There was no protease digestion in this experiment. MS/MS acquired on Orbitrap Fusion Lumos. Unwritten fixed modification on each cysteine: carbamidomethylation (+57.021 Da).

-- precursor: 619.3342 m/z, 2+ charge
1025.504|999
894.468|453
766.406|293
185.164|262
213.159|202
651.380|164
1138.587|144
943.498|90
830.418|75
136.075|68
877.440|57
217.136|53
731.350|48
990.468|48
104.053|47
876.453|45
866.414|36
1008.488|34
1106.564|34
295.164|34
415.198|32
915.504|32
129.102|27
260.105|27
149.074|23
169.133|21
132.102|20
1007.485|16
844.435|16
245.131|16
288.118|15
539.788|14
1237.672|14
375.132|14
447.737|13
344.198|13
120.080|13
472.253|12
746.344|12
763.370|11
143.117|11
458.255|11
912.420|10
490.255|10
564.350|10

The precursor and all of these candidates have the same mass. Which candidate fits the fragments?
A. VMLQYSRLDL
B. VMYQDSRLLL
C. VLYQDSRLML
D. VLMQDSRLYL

VLMQDSRLYL, labeled D.

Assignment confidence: very strong, 99%
Explained peaks:
- 132.102: y1
- 295.164: y2
- 564.350: y4
- 651.380: y5
- 766.406: y6
- 894.468: y7
- 447.737: y7++
- 1025.504: y8
- 1138.587: y9
- 213.159: b2
- 344.198: b3
- 472.253: b4
- 830.418: b7
- 943.498: b8
- 1106.564: b9
- 876.453: y7-H2O
- 877.440: y7-NH3
- 1007.485: y8-H2O
- 1008.488: y8-NH3
- 185.164: a2
- 915.504: a8
- 217.136: int LM-CO
- 245.131: int LM
- 260.105: int MQ
- 375.132: int MQD
- 104.053: imm. M
- 136.075: imm. Y